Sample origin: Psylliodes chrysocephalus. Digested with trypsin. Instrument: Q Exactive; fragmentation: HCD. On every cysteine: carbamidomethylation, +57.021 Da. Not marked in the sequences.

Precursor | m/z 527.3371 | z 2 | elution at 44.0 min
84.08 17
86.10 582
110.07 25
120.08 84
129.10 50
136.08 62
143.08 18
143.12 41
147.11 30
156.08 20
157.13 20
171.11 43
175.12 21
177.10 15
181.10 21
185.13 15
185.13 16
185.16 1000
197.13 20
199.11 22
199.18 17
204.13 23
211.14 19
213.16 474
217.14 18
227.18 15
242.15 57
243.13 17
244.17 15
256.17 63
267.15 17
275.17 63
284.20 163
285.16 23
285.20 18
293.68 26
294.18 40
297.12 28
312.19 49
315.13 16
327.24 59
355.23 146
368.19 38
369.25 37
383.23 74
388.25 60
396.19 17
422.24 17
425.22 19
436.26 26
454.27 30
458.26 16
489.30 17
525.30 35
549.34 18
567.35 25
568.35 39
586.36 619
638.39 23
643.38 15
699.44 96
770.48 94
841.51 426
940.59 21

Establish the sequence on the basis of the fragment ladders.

The precursor appears at m/z 527.3371 with charge 2+; its neutral mass is 1052.660 Da.

y series, reading in from the C-terminus, initial value water plus a proton (19.018):
y1 147.11: +128.09 = K
y2 204.13: +57.02 = G
y3 275.17: +71.04 = A
y4 388.25: +113.08 = L/I
y5 489.30: +101.05 = T
y6 586.36: +97.06 = P
y7 699.44: +113.08 = L/I
y8 770.48: +71.04 = A
y9 841.51: +71.03 = A
y10 940.59: +99.08 = V
Whole peptide (MH+) minus the last y ion: 113.08 = L/I

From a start of one proton (1.007), the b ions read from the N-terminal end:
b2 213.16: +212.15 = a gap that could be L/I + V
b3 284.20: +71.04 = A
b4 355.23: +71.03 = A

This spectrum was matched to LVAAIPTLAGK, which has a computed mass of 1052.659 Da. Telling L from I takes more than these masses.

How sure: very strong, 99%
Peak assignments: 147.11: y1, 204.13: y2, 275.17: y3, 388.25: y4, 489.30: y5, 586.36: y6, 293.68: y6++, 699.44: y7, 770.48: y8, 841.51: y9, 940.59: y10, 213.16: b2, 284.20: b3, 355.23: b4, 129.10: y1-H2O, 568.35: y6-H2O, 185.16: a2, 327.24: a4, 143.08: int. AA, 143.12: int. VA-CO, 157.13: int. AI-CO, 171.11: int. VA, 181.10: int. PT-H2O, 185.13: int. AI, 199.11: int. PT, 211.14: int. IP, 242.15: int. VAA, 256.17: int. AAI, 294.18: int. IPT-H2O, 312.19: int. IPT, 383.23: int. AIPT, 84.08: K-NH3 immonium, 86.10: L/I immonium